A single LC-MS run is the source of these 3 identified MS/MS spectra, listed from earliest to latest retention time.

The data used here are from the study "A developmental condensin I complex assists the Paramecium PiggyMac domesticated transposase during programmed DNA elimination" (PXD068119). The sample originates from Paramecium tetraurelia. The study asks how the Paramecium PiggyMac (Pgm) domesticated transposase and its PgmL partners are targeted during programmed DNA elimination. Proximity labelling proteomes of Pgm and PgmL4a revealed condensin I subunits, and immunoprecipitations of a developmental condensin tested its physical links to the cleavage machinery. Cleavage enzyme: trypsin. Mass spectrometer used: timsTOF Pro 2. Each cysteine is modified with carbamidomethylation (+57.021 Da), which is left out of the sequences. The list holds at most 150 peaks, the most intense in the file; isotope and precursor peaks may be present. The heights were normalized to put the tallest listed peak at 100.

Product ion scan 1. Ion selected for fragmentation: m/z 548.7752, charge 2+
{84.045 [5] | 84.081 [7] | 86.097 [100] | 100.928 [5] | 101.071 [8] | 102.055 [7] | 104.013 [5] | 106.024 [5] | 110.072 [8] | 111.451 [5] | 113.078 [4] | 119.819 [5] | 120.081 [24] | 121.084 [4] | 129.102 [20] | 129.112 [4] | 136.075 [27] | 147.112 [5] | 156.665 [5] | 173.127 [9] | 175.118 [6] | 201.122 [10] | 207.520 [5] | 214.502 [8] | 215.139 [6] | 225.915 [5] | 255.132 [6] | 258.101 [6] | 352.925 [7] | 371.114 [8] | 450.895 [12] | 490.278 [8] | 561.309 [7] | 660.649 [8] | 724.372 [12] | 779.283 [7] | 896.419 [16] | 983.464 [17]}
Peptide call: ISGDYAAPFR (very strong)
Molecular formula: C50H73N13O15
Mass error: +0.9 ppm
Cleavages seen: 6 of 9
Precursor neutral mass: 1095.536 Da
Ions assigned: 86.10 (imm(L/I)); 120.08 (imm(F)); 121.08 (imm(F) 13C); 129.11 (imm(R)); 136.08 (imm(Y)); 173.13 (a2); 175.12 (y1); 201.12 (b2); 490.28 (y4); 561.31 (y5); 724.37 (y6); 896.42 (y8); 983.46 (y9)

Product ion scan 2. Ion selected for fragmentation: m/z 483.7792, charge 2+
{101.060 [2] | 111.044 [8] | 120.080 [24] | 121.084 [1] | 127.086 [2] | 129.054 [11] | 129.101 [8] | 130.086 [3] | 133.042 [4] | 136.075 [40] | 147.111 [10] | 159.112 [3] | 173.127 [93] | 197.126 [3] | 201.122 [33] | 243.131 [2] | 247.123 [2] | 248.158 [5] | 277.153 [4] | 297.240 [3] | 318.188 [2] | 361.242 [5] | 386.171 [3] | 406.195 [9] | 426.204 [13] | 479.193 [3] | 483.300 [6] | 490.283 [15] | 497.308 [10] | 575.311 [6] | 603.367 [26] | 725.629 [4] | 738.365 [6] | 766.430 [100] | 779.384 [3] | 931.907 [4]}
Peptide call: SLYLELTK (very strong)
Molecular formula: C45H75N9O14
Mass error: +0.5 ppm
Cleavages seen: 6 of 7
Precursor neutral mass: 965.544 Da
Ions assigned: 129.10 (y1-H2O); 130.09 (y1-NH3); 136.08 (imm(Y)); 147.11 (y1); 173.13 (a2); 201.12 (b2); 243.13 (int LE); 248.16 (y2); 277.15 (int LY); 361.24 (y3); 406.20 (int YLE); 490.28 (y4); 603.37 (y5); 766.43 (y6)

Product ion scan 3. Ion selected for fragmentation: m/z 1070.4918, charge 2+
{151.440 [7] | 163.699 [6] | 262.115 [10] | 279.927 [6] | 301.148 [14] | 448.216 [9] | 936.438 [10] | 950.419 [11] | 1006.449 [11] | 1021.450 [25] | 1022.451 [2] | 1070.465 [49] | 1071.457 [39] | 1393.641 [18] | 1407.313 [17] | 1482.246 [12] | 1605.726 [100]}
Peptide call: SVNFSPDGTTLASGSDDNSIR (strong)
Molecular formula: C87H138N26O37
Mass error: -1.2 ppm
Cleavages seen: 7 of 20
Precursor neutral mass: 2138.969 Da
Ions assigned: 262.12 (int NF); 301.15 (b3); 448.22 (b4); 950.42 (y9); 1006.45 (b10); 1021.45 (y10); 1022.45 (y10 13C); 1393.64 (y14); 1605.73 (y16)